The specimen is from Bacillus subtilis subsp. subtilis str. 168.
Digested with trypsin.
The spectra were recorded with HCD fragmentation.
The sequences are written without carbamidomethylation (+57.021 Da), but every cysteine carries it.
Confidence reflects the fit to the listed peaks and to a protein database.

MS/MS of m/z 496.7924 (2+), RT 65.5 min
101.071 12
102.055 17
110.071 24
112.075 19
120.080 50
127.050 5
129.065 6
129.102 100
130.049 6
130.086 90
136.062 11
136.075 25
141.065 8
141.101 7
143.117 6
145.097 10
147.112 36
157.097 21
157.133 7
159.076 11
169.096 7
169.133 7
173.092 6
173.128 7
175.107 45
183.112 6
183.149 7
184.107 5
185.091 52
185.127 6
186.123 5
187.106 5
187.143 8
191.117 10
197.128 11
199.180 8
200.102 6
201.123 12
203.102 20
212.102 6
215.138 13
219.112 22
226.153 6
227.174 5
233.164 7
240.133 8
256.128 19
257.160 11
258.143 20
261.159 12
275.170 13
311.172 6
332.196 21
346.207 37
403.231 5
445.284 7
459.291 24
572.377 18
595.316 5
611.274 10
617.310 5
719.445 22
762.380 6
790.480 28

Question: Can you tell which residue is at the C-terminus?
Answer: Lysine, i.e. K.

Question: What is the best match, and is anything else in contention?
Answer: TTAFLIAQK 99%

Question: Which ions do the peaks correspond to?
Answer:
- 147.112: y1
- 275.170: y2
- 346.207: y3
- 459.291: y4
- 572.377: y5
- 719.445: y6
- 790.480: y7
- 203.102: b2
- 129.102: y1-H2O
- 130.086: y1-NH3
- 257.160: y2-H2O
- 258.143: y2-NH3
- 185.091: b2-H2O
- 256.128: b3-H2O
- 175.107: a2
- 145.097: internal TA-CO
- 157.133: internal IA-CO
- 173.092: internal TA
- 185.127: internal IA
- 191.117: internal AF-CO
- 199.180: internal LI-CO
- 200.102: internal AQ
- 219.112: internal AF
- 227.174: internal LI
- 233.164: internal FL-CO
- 261.159: internal FL
- 332.196: internal AFL
- 101.071: imm Q
- 120.080: imm F

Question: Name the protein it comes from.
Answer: Malate dehydrogenase (mdh, P49814), residues 19 to 27.